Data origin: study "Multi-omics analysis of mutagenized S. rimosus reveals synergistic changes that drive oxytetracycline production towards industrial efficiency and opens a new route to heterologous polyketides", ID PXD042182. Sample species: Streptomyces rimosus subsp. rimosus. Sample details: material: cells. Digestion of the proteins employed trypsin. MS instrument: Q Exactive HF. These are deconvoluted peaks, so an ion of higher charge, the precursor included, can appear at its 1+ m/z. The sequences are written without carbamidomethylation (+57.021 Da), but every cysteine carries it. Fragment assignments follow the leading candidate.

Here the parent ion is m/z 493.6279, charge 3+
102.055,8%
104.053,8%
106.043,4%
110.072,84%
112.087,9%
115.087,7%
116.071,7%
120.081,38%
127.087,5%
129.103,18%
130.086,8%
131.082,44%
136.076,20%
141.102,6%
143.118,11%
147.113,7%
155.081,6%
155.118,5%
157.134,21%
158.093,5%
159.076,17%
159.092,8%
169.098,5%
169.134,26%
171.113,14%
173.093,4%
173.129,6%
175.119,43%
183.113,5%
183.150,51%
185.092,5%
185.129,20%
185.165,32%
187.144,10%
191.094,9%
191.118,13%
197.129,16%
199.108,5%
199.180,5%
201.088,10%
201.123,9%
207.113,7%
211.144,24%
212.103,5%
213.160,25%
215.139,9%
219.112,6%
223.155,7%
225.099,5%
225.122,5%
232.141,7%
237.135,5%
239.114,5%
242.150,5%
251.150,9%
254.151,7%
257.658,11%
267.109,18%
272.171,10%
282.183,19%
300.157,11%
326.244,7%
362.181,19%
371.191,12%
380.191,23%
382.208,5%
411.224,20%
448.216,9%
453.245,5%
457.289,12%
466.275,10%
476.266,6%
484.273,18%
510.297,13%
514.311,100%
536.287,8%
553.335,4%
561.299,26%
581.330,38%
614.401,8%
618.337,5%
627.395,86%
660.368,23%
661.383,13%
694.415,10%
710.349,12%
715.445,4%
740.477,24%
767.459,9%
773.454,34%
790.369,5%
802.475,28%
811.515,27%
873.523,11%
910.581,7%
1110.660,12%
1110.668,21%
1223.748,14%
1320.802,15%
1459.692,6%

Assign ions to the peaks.
175.119 → y1
272.171 → y2
457.289 → y4
514.311 → y5
257.658 → y5^2
627.395 → y6
740.477 → y7
811.515 → y8
910.581 → y9
1110.660 → y11
1223.748 → y12
1320.802 → y13
159.076 → b2
158.093 → y1-NH3
131.082 → a2
282.183 → internal APL
300.157 → internal AEV
371.191 → internal AEVA
411.224 → internal PLAE
581.330 → internal PLAEVA
102.055 → Imm-E
112.087 → Imm-R-NH3

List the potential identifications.
SAPLAEVAILGGKPR, confident, 99%